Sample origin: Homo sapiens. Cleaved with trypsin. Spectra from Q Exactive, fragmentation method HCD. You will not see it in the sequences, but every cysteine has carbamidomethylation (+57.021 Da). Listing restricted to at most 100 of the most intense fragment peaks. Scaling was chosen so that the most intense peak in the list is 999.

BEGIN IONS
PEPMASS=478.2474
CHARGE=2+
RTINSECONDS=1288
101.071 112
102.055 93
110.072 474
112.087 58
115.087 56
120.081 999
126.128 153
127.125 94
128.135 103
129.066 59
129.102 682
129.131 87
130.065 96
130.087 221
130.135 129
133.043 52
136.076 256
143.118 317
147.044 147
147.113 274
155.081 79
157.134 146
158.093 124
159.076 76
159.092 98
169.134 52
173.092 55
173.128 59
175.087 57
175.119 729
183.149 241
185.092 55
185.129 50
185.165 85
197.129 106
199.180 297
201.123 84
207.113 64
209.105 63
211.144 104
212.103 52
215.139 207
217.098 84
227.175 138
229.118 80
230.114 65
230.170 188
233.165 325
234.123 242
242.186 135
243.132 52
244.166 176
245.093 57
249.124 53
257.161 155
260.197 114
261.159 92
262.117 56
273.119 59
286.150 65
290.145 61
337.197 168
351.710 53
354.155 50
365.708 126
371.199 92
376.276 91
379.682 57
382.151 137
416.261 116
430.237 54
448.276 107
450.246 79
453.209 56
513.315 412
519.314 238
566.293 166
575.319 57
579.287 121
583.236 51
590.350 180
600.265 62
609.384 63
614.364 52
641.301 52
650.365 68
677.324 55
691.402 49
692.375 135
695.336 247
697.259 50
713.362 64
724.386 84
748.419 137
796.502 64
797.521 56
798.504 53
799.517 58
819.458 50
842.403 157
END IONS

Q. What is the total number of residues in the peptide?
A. It has 7 residues.

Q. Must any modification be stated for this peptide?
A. No, none.

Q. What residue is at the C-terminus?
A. R, that is, arginine.

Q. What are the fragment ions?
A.
m/z 175.12: y1 +R
m/z 290.15: y2 +D
m/z 566.29: y4 +YI
m/z 695.34: y5 +E
m/z 842.40: y6 +F
m/z 261.16: b2 +IF
m/z 158.09: y1-17
m/z 273.12: y2-17
m/z 677.32: y5-18
m/z 233.17: a2
m/z 102.06: immonium E
m/z 112.09: immonium R-17
m/z 120.08: immonium F
m/z 136.08: immonium Y

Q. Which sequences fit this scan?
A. IFEYIDR [0.95]

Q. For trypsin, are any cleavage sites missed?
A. Missed cleavages: none.

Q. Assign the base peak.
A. m/z 120.081 is assigned as immonium F, that is, the immonium ion of phenylalanine.